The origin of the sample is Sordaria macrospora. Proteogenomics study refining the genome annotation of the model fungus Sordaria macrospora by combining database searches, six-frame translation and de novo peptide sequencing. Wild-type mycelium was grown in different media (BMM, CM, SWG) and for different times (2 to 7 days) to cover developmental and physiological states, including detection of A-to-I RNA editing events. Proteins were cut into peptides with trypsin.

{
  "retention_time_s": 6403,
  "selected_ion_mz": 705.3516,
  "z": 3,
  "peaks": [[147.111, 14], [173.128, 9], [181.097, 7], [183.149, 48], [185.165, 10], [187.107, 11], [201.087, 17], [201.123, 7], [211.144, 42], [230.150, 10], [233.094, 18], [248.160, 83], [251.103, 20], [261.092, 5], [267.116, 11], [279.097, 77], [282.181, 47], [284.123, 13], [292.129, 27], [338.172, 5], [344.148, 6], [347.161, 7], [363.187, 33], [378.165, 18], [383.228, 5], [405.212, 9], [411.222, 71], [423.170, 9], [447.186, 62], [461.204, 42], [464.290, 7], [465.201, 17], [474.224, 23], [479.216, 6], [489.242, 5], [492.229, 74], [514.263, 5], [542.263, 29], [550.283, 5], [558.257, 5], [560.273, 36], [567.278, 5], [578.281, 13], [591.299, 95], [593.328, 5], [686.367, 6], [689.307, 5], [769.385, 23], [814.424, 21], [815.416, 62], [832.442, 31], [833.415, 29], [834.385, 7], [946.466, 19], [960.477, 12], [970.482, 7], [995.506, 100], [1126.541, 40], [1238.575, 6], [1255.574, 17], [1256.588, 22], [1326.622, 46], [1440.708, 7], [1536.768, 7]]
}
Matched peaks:
y1 147.111
y2 248.160
y3 363.187
y4 492.229
y5 591.299
y7 832.442
y8 995.506
y9 1126.541
y10 1255.574
y11 1326.622
y13 1536.768
b2 279.097
b3 378.165
b4 465.201
b5 578.281
y2-H2O 230.150
y4-H2O 474.224
y6-H2O 686.367
y7-H2O 814.424
y7-NH3 815.416
y10-NH3 1238.575
b4-H2O 447.186
b5-H2O 560.273
b9-H2O 970.482
a2 251.103
a5 550.283
internal-SI-CO 173.128
internal-IP-CO 183.149
internal-VS 187.107
internal-AE 201.087
internal-SI 201.123
internal-IP 211.144
internal-EM-CO 233.094
internal-EM 261.092
internal-PLA 282.181
internal-YQ 292.129
internal-YQL 405.212
internal-PLAE 411.222
internal-MYQ 423.170
internal-PLAEM 542.263
y10 isotope 1256.588
Top candidate: YDVSIPLAEMYQLVEDTK (prob. 99%)
Modified residues: none | Formula: C95H148N20O32S | Intensity explained: 84% | From protein: D-lactate dehydrogenase (cytochrome) (SMACR_02202, A0A8S8ZRL6) | Order not fixed by the main ion series: Y1-D2, P6-L7, Q12-L13